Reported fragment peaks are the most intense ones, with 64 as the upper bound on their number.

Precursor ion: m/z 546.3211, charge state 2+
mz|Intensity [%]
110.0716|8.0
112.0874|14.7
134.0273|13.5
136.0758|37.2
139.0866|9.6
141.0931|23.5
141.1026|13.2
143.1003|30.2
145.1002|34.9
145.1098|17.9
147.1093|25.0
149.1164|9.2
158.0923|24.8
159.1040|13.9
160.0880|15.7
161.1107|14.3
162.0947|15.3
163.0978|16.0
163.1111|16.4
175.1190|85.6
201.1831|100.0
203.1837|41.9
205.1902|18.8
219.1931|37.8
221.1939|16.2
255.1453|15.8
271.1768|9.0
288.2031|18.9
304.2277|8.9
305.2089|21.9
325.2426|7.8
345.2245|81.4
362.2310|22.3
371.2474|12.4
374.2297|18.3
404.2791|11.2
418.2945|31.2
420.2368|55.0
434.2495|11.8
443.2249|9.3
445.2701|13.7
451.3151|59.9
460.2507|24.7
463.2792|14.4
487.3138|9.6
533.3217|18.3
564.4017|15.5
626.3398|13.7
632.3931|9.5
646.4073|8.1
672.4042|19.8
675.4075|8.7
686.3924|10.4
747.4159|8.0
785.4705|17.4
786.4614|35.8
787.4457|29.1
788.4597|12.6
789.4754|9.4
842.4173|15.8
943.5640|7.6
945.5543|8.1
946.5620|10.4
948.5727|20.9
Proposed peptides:
#1 [+304.2054]-DIVN[+0.9840]GLR 99%
Chemical formula: C40[13C]7H82N13[15N]O15; Calculated monoisotopic mass: 1090.6289 Da; Precursor error: -1.2 ppm; Cleavages seen: 6 of 6; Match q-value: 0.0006; From protein: F-actin-capping protein subunit beta (CAPZB, P47756); Species: Homo sapiens; Measured neutral mass: 1090.628 Da; Stretches of unproven order: none
Ion assignments:
  112.0874 immonium R-NH3
  158.0923 y1-NH3
  175.1190 y1
  271.1768 y2-NH3
  288.2031 y2
  345.2245 y3
  420.2368 b1
  443.2249 y4-NH3
  460.2507 y4
  533.3217 b2
  632.3931 b3
  672.4042 y6
  747.4159 b4

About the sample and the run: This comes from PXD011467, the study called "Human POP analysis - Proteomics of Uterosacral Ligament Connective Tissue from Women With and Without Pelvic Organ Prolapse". Sample origin: Homo sapiens. Conditions of this sample: material: uterosacral ligament connective tissue. Proteolytic enzyme: trypsin. Spectra from Q Exactive.